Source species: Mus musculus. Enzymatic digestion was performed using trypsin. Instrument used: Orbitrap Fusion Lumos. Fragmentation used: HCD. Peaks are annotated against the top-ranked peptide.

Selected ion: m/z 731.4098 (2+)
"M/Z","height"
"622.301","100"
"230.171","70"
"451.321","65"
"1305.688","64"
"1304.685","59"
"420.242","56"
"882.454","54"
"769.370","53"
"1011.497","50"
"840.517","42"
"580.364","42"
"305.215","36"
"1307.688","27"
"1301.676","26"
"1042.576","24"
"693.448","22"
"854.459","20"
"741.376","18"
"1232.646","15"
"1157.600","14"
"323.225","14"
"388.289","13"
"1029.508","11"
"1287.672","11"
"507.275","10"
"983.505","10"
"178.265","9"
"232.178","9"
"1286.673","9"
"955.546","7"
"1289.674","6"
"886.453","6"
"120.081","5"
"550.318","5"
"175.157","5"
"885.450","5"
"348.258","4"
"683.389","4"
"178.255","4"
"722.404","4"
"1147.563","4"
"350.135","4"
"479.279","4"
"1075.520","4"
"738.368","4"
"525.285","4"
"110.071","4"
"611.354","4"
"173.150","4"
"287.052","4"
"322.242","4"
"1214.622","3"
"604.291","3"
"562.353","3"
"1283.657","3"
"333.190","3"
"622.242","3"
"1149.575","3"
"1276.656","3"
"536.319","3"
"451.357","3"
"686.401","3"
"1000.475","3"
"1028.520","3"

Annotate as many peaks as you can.
120.081 (imm(F)), 305.215 (whole tag), 350.135 (internal-SDF), 420.242 (b1), 451.321 (y1), 479.279 (a2), 507.275 (b2), 562.353 (y2-H2O), 580.364 (y2), 604.291 (b3-H2O), 622.301 (b3), 693.448 (y3), 722.404 (precursor-H2O²⁺), 741.376 (a4), 769.370 (b4), 840.517 (y4), 854.459 (a5), 882.454 (b5), 955.546 (y5), 983.505 (a6), 1011.497 (b6), 1042.576 (y6)

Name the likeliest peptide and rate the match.
[+304.2071]-DSDFLEK[+304.2071]
Estimated confidence: 0.99

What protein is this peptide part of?
Acyl-coenzyme A diphosphatase NUDT19 (Nudt19, P11930), residues 294 to 300.

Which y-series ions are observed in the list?
y1, y2, y3, y4, y5 and y6.

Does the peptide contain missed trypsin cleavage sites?
No missed sites.

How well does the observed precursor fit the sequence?
The m/z calculates to 731.4077, so the error is +2.9 ppm.